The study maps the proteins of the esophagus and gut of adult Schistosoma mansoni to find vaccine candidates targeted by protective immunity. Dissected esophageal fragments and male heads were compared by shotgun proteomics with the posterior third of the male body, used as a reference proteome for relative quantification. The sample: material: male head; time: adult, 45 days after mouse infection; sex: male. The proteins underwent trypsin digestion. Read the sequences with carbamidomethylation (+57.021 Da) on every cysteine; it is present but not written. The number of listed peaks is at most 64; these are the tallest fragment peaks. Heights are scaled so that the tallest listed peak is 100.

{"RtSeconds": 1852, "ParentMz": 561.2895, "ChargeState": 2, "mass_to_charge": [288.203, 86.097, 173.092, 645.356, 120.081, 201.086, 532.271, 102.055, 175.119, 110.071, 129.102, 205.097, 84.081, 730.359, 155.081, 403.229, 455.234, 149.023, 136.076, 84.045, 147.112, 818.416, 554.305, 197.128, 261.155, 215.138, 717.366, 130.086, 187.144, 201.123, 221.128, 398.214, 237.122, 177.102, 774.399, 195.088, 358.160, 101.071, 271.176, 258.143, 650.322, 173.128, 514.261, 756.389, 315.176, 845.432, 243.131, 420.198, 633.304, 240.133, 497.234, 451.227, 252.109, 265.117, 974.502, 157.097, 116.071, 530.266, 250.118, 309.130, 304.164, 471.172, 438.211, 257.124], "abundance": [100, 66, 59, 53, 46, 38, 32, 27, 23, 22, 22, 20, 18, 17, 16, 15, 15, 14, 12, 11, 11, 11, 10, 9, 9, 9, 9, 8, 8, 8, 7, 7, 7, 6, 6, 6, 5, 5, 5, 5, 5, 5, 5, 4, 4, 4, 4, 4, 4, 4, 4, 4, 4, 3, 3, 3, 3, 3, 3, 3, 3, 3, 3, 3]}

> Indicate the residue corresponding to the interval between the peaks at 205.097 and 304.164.
The distance between the peaks is 99.067, which fits the residue mass of valine (V), 99.068.

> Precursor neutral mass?
That works out to 1120.564 Da: (m/z − 1.00728) × 2.

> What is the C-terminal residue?
Lysine (K).

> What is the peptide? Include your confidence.
FGVTYVGHNK (prob. 0.99)

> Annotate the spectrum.
84.081 immonium K-NH3 | 110.071 immonium H | 120.081 immonium F | 129.102 y1-H2O | 130.086 y1-NH3 | 136.076 immonium Y | 147.112 y1 | 177.102 a2 | 205.097 b2 | 240.133 int(GVT-H2O) | 258.143 int(GVT) | 261.155 y2 | 304.164 b3 | 309.130 int(GHN) | 398.214 y3 | 438.211 y4-NH3 | 455.234 y4 | 554.305 y5 | 717.366 y6 | 818.416 y7 | 974.502 y9

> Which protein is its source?
Putative mitochondrial import receptor subunit tom40 (G4VRE1), residues 83 to 92.

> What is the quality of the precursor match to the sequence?
A theoretical m/z of 561.2905 puts the error at -1.9 ppm.

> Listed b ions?
b2 and b3.

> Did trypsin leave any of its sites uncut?
No missed sites.